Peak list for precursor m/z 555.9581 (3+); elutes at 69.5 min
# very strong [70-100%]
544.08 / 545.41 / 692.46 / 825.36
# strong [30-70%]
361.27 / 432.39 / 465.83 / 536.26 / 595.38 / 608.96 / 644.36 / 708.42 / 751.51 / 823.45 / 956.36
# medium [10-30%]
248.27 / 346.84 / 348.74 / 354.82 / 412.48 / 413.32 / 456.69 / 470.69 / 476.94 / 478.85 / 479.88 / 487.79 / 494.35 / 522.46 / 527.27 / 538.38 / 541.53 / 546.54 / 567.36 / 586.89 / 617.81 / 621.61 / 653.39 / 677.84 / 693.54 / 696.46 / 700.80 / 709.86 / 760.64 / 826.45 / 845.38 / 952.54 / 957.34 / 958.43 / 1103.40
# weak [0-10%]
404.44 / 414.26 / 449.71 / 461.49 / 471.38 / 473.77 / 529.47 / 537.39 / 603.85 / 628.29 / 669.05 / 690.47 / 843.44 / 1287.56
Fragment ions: 248.27 y2 +TK, 361.27 y3 +I, 432.39 y4 +A, 545.41 y5 +L, 692.46 y6 +F, 346.84 y6^2, 823.45 y7 +M, 412.48 y7^2, 952.54 y8 +E, 476.94 y8^2, 541.53 y9^2 +E, 843.44 b7, 487.79 b8^2 +M, 617.81 b10^2 +FL, 653.39 b11^2 +A, 709.86 b12^2 +I, 760.64 b13^2 +T, 567.36 b5-18, 825.36 b7-18, 478.85 b8-18^2, 608.96 b10-18^2, 1287.56 b11-18, 644.36 b11-18^2, 751.51 b13-18^2, 546.54 y5 iso1, 693.54 y6 iso1, 826.45 b7-18 iso1
Best candidate: ENKNVEEMFLAITK [0.99]
Formula: C73H120N18O24S
Mass error: +4.9 ppm
Share of listed intensity explained: 51%
Bonds covered: 9 of 13
From protein: Ras-related protein Rab-35 (A0A8W8KBX5)
Location: 153-166
Protein's organism: Magallana gigas
Observed mass: 1664.852 Da

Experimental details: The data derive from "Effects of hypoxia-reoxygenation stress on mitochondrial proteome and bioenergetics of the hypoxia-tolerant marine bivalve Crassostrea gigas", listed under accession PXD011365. Organism of origin: Magallana gigas. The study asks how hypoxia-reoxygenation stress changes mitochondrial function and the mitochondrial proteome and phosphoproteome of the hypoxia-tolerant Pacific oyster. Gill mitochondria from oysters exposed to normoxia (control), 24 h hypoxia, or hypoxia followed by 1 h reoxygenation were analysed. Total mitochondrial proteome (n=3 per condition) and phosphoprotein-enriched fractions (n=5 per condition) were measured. Sample conditions: material: gill mitochondria. Protease: trypsin. Fragmentation mode: CID. Expect fragment mass errors of up to 0.5 m/z.